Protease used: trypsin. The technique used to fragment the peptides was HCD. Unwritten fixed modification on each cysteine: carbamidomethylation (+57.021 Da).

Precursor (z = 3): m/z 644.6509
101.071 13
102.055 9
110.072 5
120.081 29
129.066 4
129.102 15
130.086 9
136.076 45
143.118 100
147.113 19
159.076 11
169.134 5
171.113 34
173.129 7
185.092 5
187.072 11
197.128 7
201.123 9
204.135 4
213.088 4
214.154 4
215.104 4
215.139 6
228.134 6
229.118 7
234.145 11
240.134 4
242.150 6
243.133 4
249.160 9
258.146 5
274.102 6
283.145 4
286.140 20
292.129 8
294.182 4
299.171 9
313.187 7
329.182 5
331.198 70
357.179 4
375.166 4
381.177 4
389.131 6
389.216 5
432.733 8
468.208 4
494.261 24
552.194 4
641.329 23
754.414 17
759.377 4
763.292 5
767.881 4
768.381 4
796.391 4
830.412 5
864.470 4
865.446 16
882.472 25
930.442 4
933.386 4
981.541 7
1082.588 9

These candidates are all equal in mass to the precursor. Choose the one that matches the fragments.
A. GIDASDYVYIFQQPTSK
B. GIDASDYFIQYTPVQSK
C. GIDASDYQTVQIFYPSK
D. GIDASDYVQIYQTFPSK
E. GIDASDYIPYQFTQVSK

GIDASDYQTVQIFYPSK, labeled C.

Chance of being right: 99%
Assigned peaks: Imm-Q = 101.071, Imm-F = 120.081, y1-H2O+ = 129.102, y1-NH3+ = 130.086, Imm-Y = 136.076, a2+ = 143.118, y1+ = 147.113, internal AS = 159.076, b2+ = 171.113, internal TV-CO = 173.129, internal PS = 185.092, internal DA = 187.072, internal TV = 201.123, internal QI-CO = 214.154, internal VQ = 228.134, internal ID = 229.118, y2+ = 234.145, internal QI = 242.150, a3+ = 258.146, internal DAS = 274.102, b3+ = 286.140, internal YQ = 292.129, y3-H2O+ = 313.187, a4+ = 329.182, y3+ = 331.198, b4+ = 357.179, internal DASD = 389.131, internal QIF = 389.216, y7-H2O++ = 432.733, y4+ = 494.261, y5+ = 641.329, y6+ = 754.414, y7-NH3+ = 865.446, y7+ = 882.472, b9-H2O+ = 933.386, y8+ = 981.541, y9+ = 1082.588